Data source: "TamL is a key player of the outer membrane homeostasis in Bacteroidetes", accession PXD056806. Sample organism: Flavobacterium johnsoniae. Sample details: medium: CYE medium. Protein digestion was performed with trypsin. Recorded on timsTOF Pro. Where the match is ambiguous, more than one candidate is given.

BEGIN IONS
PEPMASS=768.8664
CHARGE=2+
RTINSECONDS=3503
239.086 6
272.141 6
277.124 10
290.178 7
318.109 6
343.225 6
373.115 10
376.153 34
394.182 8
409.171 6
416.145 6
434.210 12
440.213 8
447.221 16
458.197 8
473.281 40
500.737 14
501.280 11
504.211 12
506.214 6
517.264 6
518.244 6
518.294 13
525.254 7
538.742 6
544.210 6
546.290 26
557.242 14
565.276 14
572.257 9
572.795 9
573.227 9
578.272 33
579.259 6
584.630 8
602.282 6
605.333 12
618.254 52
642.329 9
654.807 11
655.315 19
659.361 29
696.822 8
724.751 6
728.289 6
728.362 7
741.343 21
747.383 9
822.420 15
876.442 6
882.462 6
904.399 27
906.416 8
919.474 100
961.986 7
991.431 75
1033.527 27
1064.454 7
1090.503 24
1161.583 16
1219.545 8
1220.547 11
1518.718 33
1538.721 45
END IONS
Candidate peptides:
1) DIM(+15.99)QNPYWAINR (firm)
PTMs: oxidation on M3
Theoretical neutral mass: 1535.7191 Da
Intensity explained: 36%
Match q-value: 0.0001
Protein match: TonB-linked outer membrane protein, SusC/RagA family (SAMN05444388_10228, A0A1M5IBV6)
Residues: 423-434
Taxon: Flavobacterium johnsoniae
Order not fixed by the main ion series: D1-I2, A9-R12
Matched peaks: 376.153 [b3] | 440.213 [b4-CH4SO] | 473.281 [y4] | 504.211 [b4] | 517.264 [y8²⁺] | 618.254 [b5] | 642.329 [y5-NH3] | 654.807 [y10²⁺] | 659.361 [y5] | 822.420 [y6] | 919.474 [y7] | 1033.527 [y8] | 1064.454 [b8] | 1161.583 [y9]
Likely co-fragmented peptide: LGFEVSYYNSETK/2 at m/z 768.86, with 447.221 [b4] | 546.290 [b5] | 741.343 [y6] | 904.399 [y7] | 991.431 [y8] | 1090.503 [y9] | 1219.545 [y10]